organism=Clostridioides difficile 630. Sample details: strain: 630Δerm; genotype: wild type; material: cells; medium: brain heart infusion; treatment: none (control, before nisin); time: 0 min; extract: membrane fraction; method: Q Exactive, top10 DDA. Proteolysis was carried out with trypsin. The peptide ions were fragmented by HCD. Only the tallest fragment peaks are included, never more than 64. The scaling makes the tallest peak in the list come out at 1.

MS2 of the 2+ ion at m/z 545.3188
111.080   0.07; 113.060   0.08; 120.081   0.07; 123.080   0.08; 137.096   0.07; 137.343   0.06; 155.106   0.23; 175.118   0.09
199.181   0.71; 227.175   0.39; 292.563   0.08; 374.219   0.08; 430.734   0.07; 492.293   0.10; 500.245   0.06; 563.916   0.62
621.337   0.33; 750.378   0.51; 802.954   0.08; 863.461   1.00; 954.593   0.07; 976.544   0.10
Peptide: ILLEEGFIR (99%)
Mods: none; Precursor mass error: +0.0 ppm; Bonds covered: 6 of 8; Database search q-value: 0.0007; Protein's organism: Clostridioides difficile; Measured neutral mass: 1088.623 Da; Stretches of unproven order: G6-I8
Peaks accounted for: 175.118 is y1, 492.293 is y4, 621.337 is y5, 750.378 is y6, 863.461 is y7, 976.544 is y8, 227.175 is b2, 199.181 is a2, 120.081 is imm F